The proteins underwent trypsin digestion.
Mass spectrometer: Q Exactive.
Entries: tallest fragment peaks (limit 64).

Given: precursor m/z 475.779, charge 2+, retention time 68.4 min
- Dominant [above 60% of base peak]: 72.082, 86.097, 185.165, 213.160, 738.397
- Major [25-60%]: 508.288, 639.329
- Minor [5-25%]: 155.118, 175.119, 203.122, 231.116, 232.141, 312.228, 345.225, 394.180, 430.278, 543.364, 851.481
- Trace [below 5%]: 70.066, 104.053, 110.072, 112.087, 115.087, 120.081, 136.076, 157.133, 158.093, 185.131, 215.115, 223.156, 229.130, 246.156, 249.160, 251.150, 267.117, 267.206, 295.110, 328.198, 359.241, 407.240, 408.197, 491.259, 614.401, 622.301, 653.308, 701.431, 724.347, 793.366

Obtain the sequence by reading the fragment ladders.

Since the precursor at m/z 475.779 has charge 2+, its neutral mass is 949.543 Da.

From the C-terminus, the y series, with water plus one proton (19.018) as its origin:
y1 175.119: +156.101 = R
y2 232.141: +57.022 = G
y3 345.225: +113.084 = L/I
y4 508.288: +163.063 = Y
y5 639.329: +131.041 = M
y6 738.397: +99.068 = V
y7 851.481: +113.084 = L/I
MH+ exceeds the last y ion by 99.07, corresponding to V

b ions read from the N-terminal end; the starting point is a proton (1.007):
b2 213.160: +212.153 = a gap that could be L/I + V
b3 312.228: +99.068 = V

Record: peptide VLVMYLGR, matched; mass 949.542 Da, calculated. The steps do not tell L from I, so the letters chosen there are not shown by the ladders.

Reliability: secure
Peaks accounted for:
  175.119 y1
  232.141 y2
  345.225 y3
  508.288 y4
  639.329 y5
  738.397 y6
  851.481 y7
  213.160 b2
  312.228 b3
  158.093 y1-NH3
  215.115 y2-NH3
  328.198 y3-NH3
  491.259 y4-NH3
  622.301 y5-NH3
  185.165 a2
  203.122 VM-CO internal
  231.116 VM internal
  267.117 MY-CO internal
  295.110 MY internal
  394.180 VMY internal
  408.197 MYL internal
  72.082 imm V
  86.097 imm L/I
  104.053 imm M
  112.087 imm R-NH3
  136.076 imm Y
Further peaks fit a co-eluting peptide: HLGVMDASAIALAR (3+), giving y2 246.156, b2 251.150, y3 359.241, b4 407.240, y4 430.278, y5 543.364, y6 614.401, b6 653.308, y7 701.431, b7 724.347